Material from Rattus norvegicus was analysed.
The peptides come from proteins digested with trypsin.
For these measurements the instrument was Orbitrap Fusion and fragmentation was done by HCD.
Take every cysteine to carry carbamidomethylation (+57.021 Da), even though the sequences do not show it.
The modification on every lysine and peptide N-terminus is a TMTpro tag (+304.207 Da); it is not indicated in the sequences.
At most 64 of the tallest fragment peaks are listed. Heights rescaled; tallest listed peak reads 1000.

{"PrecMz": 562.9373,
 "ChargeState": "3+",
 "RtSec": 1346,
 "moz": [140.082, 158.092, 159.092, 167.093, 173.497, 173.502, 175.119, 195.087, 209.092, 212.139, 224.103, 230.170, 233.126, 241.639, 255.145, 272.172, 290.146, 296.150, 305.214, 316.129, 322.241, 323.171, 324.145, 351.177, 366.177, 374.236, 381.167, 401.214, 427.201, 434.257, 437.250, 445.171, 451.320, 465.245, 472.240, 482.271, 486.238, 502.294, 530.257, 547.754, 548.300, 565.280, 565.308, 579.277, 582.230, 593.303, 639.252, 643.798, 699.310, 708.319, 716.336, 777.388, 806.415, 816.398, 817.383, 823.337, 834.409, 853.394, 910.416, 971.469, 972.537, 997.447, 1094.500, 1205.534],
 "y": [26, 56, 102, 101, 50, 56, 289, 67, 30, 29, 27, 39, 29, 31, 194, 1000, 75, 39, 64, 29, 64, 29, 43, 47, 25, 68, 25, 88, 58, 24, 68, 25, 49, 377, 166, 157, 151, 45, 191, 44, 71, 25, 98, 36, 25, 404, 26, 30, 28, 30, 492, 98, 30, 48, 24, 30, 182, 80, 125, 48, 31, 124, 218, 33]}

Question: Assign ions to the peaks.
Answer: {"158.092": "y(1)-NH3", "159.092": "imm W", "167.093": "GH-CO internal", "175.119": "y(1)", "195.087": "GH internal", "255.145": "y(2)-NH3", "272.172": "y(2)", "296.150": "HW-CO internal", "305.214": "tag ion", "316.129": "WE internal", "324.145": "HW internal", "381.167": "GHW internal", "401.214": "y(3)", "427.201": "y(6)(2+)", "437.250": "a(1)", "445.171": "WEE internal", "465.245": "b(1)", "486.238": "b(6)(2+)", "530.257": "y(4)", "547.754": "y(9)(2+)", "565.308": "a(2)", "579.277": "b(7)(2+)", "582.230": "HWEE internal", "593.303": "b(2)", "643.798": "b(8)(2+)", "699.310": "y(5)-NH3", "708.319": "b(9)(2+)", "716.336": "y(5)", "777.388": "b(4)", "806.415": "a(5)", "816.398": "b(5)-H2O", "817.383": "b(5)-NH3", "834.409": "b(5)", "853.394": "y(6)", "910.416": "y(7)", "971.469": "b(6)", "997.447": "y(8)", "1094.500": "y(9)", "1205.534": "y(10)-NH3"}

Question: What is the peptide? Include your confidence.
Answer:
  CQPSGHWEEPR | 0.99